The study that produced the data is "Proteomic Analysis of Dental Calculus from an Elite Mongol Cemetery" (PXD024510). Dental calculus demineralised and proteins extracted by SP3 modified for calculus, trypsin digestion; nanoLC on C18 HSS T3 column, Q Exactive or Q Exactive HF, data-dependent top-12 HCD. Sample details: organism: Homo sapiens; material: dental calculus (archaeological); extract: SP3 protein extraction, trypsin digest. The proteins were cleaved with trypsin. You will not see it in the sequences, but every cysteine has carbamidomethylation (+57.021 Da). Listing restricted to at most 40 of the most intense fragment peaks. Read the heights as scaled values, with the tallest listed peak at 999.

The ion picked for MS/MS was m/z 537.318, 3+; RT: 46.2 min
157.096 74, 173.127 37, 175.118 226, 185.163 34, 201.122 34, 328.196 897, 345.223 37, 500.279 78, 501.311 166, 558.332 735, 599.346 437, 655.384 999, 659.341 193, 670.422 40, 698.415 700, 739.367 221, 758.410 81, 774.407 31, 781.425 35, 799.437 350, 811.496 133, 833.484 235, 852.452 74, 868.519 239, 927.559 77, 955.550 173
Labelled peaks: 175.118 y1, 345.223 y3, 501.311 y5, 558.332 y6, 655.384 y7, 328.196 y7(2+), 799.437 y9, 500.279 b4, 599.346 b5, 698.415 b6, 811.496 b7, 868.519 b8, 955.550 b9, 781.425 y9-18, 670.422 a6, 927.559 a9, 157.096 int. GV
Suggested sequence: IRTEVVLGSPGGVLGR
Confidence: 0.99
Mods: none
Formula: C70H124N22O21
Calculated mass: 1608.9311 Da
Matched intensity: 85%
Backbone bonds with an ion: 10 of 15
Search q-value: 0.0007
Measured neutral mass: 1608.932 Da